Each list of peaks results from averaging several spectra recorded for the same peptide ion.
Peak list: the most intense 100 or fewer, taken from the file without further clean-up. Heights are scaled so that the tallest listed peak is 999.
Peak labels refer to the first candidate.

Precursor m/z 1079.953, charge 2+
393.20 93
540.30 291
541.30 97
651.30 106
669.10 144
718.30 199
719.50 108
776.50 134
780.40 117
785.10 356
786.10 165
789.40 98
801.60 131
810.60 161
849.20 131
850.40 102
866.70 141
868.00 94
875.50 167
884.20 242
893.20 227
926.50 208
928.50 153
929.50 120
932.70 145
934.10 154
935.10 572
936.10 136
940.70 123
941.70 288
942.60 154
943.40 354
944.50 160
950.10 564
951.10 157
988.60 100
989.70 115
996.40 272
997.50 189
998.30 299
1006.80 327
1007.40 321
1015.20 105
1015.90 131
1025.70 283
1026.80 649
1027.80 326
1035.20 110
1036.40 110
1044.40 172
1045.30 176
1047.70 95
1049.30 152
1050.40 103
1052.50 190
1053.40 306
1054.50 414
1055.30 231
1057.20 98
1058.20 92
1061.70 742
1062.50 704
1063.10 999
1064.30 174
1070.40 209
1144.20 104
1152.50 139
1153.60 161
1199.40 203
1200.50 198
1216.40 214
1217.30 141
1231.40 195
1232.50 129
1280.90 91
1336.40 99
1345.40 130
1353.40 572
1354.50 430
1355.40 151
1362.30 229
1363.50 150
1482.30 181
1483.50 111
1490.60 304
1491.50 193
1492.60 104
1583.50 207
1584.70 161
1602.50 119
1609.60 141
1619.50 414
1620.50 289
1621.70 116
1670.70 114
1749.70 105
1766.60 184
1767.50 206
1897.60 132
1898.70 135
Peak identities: 393.20 = y3, 540.30 = y4, 541.30 = y4+i, 651.30 = y5-18, 669.10 = y5, 780.40 = y6-17, 789.40 = b7-17, 928.50 = y7, 943.40 = b8, 944.50 = b8+i, 950.10 = y15^2, 1006.80 = y16^2 or b16^2, 1053.40 = b9-18, 1054.50 = b9-17, 1055.30 = b9-17+i, 1199.40 = y9-17, 1216.40 = y9, 1217.30 = y9+i, 1231.40 = b10, 1232.50 = b10+i, 1353.40 = y10, 1354.50 = y10+i, 1490.60 = b12, 1491.50 = b12+i, 1583.50 = y12, 1584.70 = y12+i, 1619.50 = b13, 1620.50 = b13+i, 1670.70 = y13, 1749.70 = b14-17, 1766.60 = b14 or y14-18, 1897.60 = b15
Rank 1: FLNNSTEHQC[+57.0215]MQEFMDK
ID confidence: confident
Modified residues: carbamidomethylation on C10; Chemical formula: C90H135N25O31S3; Calculated mass: 2157.8918 Da; Explained intensity: 35%; Backbone bonds with an ion: 10 of 16; Source protein: Histamine N-methyltransferase (Hnmt, Q01984); Species: Rattus norvegicus

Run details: The sample under study is from Rattus norvegicus. Fragmentation used: CID. The fragment scans are low resolution (about ±0.5 m/z).